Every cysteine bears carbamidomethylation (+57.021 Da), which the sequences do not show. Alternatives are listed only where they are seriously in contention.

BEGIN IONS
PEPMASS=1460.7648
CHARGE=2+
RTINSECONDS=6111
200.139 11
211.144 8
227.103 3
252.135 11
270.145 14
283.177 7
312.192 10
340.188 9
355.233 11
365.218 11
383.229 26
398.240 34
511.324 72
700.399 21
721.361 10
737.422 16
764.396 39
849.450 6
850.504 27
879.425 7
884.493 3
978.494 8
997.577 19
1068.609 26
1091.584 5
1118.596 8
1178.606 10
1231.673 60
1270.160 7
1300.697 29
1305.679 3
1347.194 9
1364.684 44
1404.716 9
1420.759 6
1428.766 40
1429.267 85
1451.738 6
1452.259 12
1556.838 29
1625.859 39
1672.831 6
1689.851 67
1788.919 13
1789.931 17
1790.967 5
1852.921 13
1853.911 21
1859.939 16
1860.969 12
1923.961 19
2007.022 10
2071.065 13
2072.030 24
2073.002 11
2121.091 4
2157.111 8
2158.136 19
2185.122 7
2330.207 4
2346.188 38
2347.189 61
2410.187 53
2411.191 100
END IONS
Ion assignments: y6 (764.396), y7 +D (879.425), y8 +V (978.494), y9 +I (1091.584), y10 +S (1178.606), y11 +W (1364.684), y14 +PLD (1689.851), y15 +Y (1852.921), y16 +A (1923.961), y20 (2410.187), b2 +IP (211.144), b3 +T (312.192), b4 +A (383.229), b5 +K (511.324), b7 +PE (737.422), b8 +L (850.504), b9 +F (997.577), b10 +A (1068.609), b11 +Y (1231.673), b14 +PLD (1556.838), b19 (2157.111), y6-CH4SO (700.399), y11-CH4SO (1300.697), y14-CH4SO (1625.859), y14-NH3 (1672.831), y15-CH4SO (1788.919), y17-CH4SO (2007.022), b4-H2O (365.218), a4 (355.233), precursor-CH4SO++ (1428.766), precursor-NH3++ (1452.259), internal AK (200.139), internal PE (227.103), internal PTA-H2O (252.135), internal PTA (270.145), internal PEL (340.188), internal PTAK (398.240), internal PELFAY (721.361), precursor-CH4SO++ iso1 (1429.267), y15-CH4SO iso1 (1789.931), y15 iso1 (1853.911), y20 iso1 (2411.191)
Suggested sequence: IPTAKPELFAYPLDWSIVDSILM[+15.9949]ER (99%)
PTMs: oxidation on M23; Molecular formula: C136H210N30O39S; Monoisotopic mass: 2919.5092 Da; Error: +2.0 ppm; Matched intensity: 79%; Source protein: RNA-binding protein 25 (RBM25, P49756); Position in protein: 745-769; Measured neutral mass: 2919.515 Da; Order not shown by the fragments: I1-P2, P6-E7, P12-D14, S20-R25

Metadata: The material is from Homo sapiens. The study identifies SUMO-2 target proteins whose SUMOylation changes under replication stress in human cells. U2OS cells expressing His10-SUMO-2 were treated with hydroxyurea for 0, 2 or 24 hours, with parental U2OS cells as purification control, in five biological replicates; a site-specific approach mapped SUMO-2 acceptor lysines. The sample: strain: U2OS; treatment: hydroxyurea; time: 24 h; extract: His10-SUMO-2 conjugate purification (denaturing). Digestion: trypsin. Precursor fragmentation: HCD.